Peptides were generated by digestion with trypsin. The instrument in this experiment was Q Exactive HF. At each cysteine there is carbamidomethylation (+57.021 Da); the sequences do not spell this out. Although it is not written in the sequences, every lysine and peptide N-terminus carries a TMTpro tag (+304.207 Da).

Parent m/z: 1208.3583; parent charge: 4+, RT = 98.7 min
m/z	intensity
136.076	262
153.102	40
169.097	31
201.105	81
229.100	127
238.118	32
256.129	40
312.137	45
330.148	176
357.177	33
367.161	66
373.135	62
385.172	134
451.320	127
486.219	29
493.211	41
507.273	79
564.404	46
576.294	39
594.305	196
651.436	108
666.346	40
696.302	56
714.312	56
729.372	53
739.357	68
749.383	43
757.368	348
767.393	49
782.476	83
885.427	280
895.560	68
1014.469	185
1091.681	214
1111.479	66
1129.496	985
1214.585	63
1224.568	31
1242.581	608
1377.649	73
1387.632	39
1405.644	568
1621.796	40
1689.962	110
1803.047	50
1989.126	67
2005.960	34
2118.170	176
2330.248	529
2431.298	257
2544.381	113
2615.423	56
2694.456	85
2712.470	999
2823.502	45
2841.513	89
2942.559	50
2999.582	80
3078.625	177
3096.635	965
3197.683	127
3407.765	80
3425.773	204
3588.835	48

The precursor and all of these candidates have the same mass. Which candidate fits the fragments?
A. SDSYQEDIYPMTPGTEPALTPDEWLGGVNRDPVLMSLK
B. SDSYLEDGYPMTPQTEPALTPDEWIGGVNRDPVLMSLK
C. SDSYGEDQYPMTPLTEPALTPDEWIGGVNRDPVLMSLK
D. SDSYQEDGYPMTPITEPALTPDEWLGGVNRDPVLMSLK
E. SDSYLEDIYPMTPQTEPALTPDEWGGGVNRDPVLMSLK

Candidate A.

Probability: 99%
Matched peaks: 2712.47 is y22, 1129.50 is b7, 3096.64 is y26, 1242.58 is b8, 1405.64 is b9, 2330.25 is y18, 757.37 is b4, 885.43 is b5, 136.08 is Y immonium, 2431.30 is y19, 1091.68 is y7, 3425.77 is y29, 594.31 is b3, 1014.47 is b6, 3078.63 is y26-H2O, 330.15 is int. PMT, 2118.17 is y16, 385.17 is int. PGTE, 3197.68 is y27, 229.10 is int. PM, 451.32 is y1, 2544.38 is y20, 1689.96 is y13, 651.44 is y3, 2841.51 is y23, 2694.46 is y22-H2O, 782.48 is y4, 201.11 is int. PM-CO, 2999.58 is y25, 3407.77 is y29-H2O, 507.27 is b2, 1377.65 is a9, 895.56 is y5, 739.36 is b4-H2O, 1989.13 is y15, 1111.48 is b7-H2O, 1214.59 is a8, 373.14 is int. QED, 2615.42 is y21, 729.37 is a4, 2942.56 is y24, 1803.05 is y14, 3588.84 is y30, 564.40 is y2, 312.14 is int. PMT-H2O, 2823.50 is y23-H2O, 493.21 is int. YPMT, 256.13 is int. TPG, 576.29 is b3-H2O, 1387.63 is b9-H2O, 357.18 is int. TPGT, 238.12 is int. TPG-H2O, 1224.57 is b8-H2O, 169.10 is int. PA, 486.22 is int. QEDI